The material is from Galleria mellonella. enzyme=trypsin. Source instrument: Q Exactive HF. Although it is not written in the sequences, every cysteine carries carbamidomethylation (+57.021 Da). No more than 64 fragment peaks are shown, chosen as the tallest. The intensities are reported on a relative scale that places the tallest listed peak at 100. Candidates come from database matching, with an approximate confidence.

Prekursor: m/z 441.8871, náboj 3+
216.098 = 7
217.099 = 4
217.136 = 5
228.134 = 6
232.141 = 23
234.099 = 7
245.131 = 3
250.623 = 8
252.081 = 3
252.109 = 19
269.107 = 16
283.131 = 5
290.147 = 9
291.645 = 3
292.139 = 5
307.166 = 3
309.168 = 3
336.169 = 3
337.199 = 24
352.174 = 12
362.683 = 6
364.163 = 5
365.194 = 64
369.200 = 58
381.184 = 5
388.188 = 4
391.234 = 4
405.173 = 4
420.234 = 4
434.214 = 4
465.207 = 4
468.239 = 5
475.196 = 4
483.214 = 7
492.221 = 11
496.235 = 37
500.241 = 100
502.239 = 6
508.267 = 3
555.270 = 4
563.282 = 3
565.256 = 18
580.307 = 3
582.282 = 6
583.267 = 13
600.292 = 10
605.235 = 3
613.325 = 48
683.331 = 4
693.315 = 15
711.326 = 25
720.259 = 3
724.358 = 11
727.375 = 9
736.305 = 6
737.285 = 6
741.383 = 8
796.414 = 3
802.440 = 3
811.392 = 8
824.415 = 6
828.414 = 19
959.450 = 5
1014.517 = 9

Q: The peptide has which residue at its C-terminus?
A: R, arginine.

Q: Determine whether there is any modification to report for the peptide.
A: None.

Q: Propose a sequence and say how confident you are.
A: HGGIMSQIMHGR
Reliability: very high
Other candidates: none

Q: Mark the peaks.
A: 232.141 [y2]; 369.200 [y3]; 500.241 [y4]; 250.623 [y4^2]; 613.325 [y5]; 307.166 [y5^2]; 741.383 [y6]; 828.414 [y7]; 959.450 [y8]; 252.109 [b3]; 365.194 [b4]; 496.235 [b5]; 583.267 [b6]; 292.139 [b6^2]; 711.326 [b7]; 824.415 [b8]; 352.174 [y3-17]; 483.214 [y4-17]; 724.358 [y6-17]; 362.683 [y6-17^2]; 811.392 [y7-17]; 234.099 [b3-18]; 565.256 [b6-18]; 283.131 [b6-18^2]; 693.315 [b7-18]; 337.199 [a4]; 468.239 [a5]; 555.270 [a6]; 683.331 [a7]; 796.414 [a8]; 216.098 [internal SQ]; 217.136 [internal IM-28]; 228.134 [internal GGI]; 245.131 [internal IM]; 269.107 [internal MH]

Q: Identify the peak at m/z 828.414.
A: You are looking at y7 at m/z 828.414, which corresponds to the last 7 residues (SQIMHGR), charge 1+.